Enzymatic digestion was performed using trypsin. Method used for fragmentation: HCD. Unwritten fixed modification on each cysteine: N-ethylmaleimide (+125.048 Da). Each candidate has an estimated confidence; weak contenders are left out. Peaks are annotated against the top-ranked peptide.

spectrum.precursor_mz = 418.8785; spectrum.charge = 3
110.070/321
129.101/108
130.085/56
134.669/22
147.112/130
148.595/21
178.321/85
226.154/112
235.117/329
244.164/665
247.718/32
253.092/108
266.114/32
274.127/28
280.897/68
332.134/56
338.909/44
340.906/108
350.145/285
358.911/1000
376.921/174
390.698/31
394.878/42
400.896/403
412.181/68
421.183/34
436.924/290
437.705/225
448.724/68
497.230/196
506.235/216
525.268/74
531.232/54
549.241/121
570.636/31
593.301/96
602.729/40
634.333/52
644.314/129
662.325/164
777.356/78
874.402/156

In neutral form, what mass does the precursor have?
From (m/z − 1.00728) × 3 we get 1253.614 Da.

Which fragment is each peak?
147.112	y1
244.164	y2
593.301	y5
235.117	b2
421.183	b4
549.241	b5
662.325	b6
448.724	b8²⁺
506.235	b9²⁺
129.101	y1-H2O
130.085	y1-NH3
226.154	y2-H2O
274.127	b3-H2O
531.232	b5-H2O
266.114	b5-H2O²⁺
644.314	b6-H2O
497.230	b9-H2O²⁺
634.333	a6
253.092	internal HD
350.145	internal PHD
412.181	internal PGEQ
525.268	internal PGEQL
110.070	immonium H

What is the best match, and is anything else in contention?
{"HPGEQLPHDPK": "99%"}

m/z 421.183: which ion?
The signal at m/z 421.183 corresponds to b4, namely the first 4 residues (HPGE), charge 1+.

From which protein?
NADH:ubiquinone reductase (non-electrogenic) (RHTO0S_03e08020g, A0A061AL67, Rhodotorula toruloides), residues 133 to 143; number of other genes with the same peptide: 2.